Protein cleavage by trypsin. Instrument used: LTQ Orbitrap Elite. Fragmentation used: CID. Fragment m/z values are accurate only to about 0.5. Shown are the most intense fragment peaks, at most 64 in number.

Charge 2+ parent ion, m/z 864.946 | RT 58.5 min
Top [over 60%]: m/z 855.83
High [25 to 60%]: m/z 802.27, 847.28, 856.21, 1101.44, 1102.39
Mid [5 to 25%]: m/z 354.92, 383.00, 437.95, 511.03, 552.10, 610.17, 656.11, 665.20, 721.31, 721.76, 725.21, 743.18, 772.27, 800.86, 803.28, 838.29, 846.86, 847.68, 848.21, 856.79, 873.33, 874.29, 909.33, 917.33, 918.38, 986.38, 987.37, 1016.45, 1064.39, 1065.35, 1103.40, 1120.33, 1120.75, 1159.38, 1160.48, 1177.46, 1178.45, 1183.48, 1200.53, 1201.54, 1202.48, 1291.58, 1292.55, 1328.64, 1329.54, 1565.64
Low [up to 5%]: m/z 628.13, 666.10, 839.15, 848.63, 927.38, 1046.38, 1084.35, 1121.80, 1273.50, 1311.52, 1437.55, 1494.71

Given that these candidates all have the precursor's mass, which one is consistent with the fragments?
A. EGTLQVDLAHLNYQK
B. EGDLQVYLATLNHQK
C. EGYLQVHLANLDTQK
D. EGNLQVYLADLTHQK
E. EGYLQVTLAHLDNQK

A

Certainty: 0.99
Matched peaks:
mz,ion
383.00,b4-H2O
437.95,y3
511.03,b5-H2O
552.10,y4
610.17,b6-H2O
628.13,b6
665.20,y5
666.10,y5 13C
721.31,y12++
725.21,b7-H2O
743.18,b7
802.27,y6
803.28,y6 13C
838.29,b8-H2O
855.83,prec-H2O++
873.33,y7
874.29,y7 13C
909.33,b9-H2O
927.38,b9
986.38,y8
987.37,y8 13C
1046.38,b10-H2O
1064.39,b10
1065.35,b10 13C
1084.35,y9-NH3
1101.44,y9
1159.38,b11-H2O
1177.46,b11
1178.45,b11 13C
1183.48,y10-NH3
1200.53,y10
1201.54,y10 13C
1273.50,b12-H2O
1291.58,b12
1311.52,y11-NH3
1328.64,y11
1329.54,y11 13C
1437.55,b13-NH3
1565.64,b14-NH3